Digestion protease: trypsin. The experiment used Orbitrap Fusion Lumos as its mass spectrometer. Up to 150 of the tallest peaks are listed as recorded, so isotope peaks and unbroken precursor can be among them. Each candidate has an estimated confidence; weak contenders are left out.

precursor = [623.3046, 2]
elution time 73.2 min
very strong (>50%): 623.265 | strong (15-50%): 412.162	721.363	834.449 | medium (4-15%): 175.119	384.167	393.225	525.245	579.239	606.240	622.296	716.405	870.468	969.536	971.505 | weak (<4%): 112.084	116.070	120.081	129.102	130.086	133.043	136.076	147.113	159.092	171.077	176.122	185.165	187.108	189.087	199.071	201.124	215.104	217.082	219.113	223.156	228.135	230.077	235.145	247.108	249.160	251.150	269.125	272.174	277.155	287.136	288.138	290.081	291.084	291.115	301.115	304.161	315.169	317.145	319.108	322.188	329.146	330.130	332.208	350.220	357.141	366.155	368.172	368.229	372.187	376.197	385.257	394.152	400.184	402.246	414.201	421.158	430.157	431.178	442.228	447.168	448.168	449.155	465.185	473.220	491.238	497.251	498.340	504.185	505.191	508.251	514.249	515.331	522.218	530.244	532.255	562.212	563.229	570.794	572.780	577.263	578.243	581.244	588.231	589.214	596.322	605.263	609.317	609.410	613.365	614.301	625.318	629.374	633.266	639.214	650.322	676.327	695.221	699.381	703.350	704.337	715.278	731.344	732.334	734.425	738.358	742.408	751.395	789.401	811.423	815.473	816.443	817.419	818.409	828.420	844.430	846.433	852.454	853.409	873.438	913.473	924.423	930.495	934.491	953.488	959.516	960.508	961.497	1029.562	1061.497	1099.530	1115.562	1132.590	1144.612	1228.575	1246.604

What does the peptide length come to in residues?
Residue count: 10.

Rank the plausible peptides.
[-17.0265]-QYHLVNDAFR
Confidence: 0.99

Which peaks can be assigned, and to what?
120.081 = immonium F | 136.076 = immonium Y | 175.119 = y1 | 176.122 = y1 iso1 | 219.113 = int AF | 223.156 = int HL-CO | 230.077 = int ND | 247.108 = a2 | 251.150 = int HL | 301.115 = int NDA | 322.188 = y2 | 329.146 = int VND | 350.220 = int HLV | 376.197 = y3-NH3 | 384.167 = a3 | 393.225 = y3 | 394.152 = b3-H2O | 400.184 = int VNDA | 412.162 = b3 | 442.228 = int LVND | 497.251 = a4 | 508.251 = y4 | 525.245 = b4 | 605.263 = y5-NH3 | 614.301 = prec-H2O^2 | 703.350 = y6-H2O | 704.337 = y6-NH3 | 721.363 = y6 | 738.358 = b6 | 816.443 = y7-H2O | 817.419 = y7-NH3 | 834.449 = y7 | 924.423 = b8 | 953.488 = y8-H2O | 971.505 = y8

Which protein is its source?
Tektin (g.24846, A0A1B6GLH9, Cuerna arida), residues 265 to 274.

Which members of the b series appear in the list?
b3, b4, b6 and b8.

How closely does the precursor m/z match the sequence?
The theoretical m/z is 623.3042, which gives an error of +0.7 ppm.

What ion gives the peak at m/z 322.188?
The ion at m/z 322.188 is y2, corresponding to the last 2 residues (FR), charge 1+.